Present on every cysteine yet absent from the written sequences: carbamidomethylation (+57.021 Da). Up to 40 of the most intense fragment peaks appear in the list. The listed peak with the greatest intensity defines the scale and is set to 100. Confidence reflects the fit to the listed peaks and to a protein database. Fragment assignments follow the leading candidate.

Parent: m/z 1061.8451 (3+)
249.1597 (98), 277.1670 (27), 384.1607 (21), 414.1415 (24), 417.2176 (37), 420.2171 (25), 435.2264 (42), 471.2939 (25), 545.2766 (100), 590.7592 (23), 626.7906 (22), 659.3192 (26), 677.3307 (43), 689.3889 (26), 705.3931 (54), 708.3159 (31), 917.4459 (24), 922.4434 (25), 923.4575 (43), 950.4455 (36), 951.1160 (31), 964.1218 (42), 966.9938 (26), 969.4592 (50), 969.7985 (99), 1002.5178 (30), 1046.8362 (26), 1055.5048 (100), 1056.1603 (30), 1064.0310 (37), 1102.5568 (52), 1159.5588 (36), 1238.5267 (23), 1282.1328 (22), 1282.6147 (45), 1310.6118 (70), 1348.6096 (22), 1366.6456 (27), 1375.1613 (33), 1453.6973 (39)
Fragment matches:
- a2, 249.16
- b4-H2O, 417.22
- b4, 435.23
- y4, 471.29
- b5-H2O, 545.28
- b7-H2O, 659.32
- b7, 677.33
- y6, 705.39
- y17^2+, 923.46
- y18^2+, 966.99
- y29^3+, 969.46
- y29^3+ iso1, 969.80
- y19^2+, 1002.52
- p-H2O^3+, 1055.50
- y22^2+, 1159.56
- y25^2+, 1282.13
- y26^2+, 1310.61
- y29^2+, 1453.70
Rank 1: YIGTQGGGMDQAASCLAHSGSAMLISFNPLK picked at isotope +1
Match probability: 90%
Modified residues: only the fixed ones
Formula: C136H216N38O44S3
Calculated mass: 3181.4995 Da
Intensity explained: 59%
Residues whose order the peaks leave open: Y1-I2, G3-T4, G8-M9, D10-A12, C15-I25, S26-F27, N28-K31

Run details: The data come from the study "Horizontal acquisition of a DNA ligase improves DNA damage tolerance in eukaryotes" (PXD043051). Sample species: Adineta vaga. Conditions of this sample: material: whole animal soluble protein extract. Proteins were digested with trypsin. The data come from timsTOF Pro.